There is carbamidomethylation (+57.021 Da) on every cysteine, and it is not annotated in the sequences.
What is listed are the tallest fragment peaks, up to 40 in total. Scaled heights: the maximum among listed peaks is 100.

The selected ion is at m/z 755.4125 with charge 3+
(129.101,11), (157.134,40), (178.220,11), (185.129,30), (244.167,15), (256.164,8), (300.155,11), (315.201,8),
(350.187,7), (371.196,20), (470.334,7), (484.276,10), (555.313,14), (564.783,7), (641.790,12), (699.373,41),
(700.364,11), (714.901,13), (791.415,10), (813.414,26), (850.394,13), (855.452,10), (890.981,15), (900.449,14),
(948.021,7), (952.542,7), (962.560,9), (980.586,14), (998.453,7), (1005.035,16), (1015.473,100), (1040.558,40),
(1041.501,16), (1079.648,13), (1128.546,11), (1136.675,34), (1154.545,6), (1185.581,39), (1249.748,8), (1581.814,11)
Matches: {"ALADLAKPLSVGLN(+0.98)SNPASEAPK": "99%"}
Mods: deamidation on N14 | Mass error: +4.3 ppm | Share of listed intensity explained: 84% | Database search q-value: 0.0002 | Observed mass: 2263.216 Da
Ions assigned: a2 = 157.134, b2 = 185.129, y2 = 244.167, b3 = 256.164, internal LAD = 300.155, y3 = 315.201, y7^2 = 350.187, b4 = 371.196, b5 = 484.276, b6 = 555.313, y11^2 = 564.783, y7 = 699.373, y16^2 = 791.415, y8 = 813.414, y17^2 = 855.452, y18^2 = 890.981, y9 = 900.449, b10-H2O = 962.560, b10 = 980.586, y10-NH3 = 998.453, y20^2 = 1005.035, y10 = 1015.473, y21^2 = 1040.558, b11 = 1079.648, y11 = 1128.546, b12 = 1136.675, y12 = 1185.581, b13 = 1249.748, y16 = 1581.814

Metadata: Protease: trypsin. MS instrument: Orbitrap Fusion Lumos | fragmentation: HCD.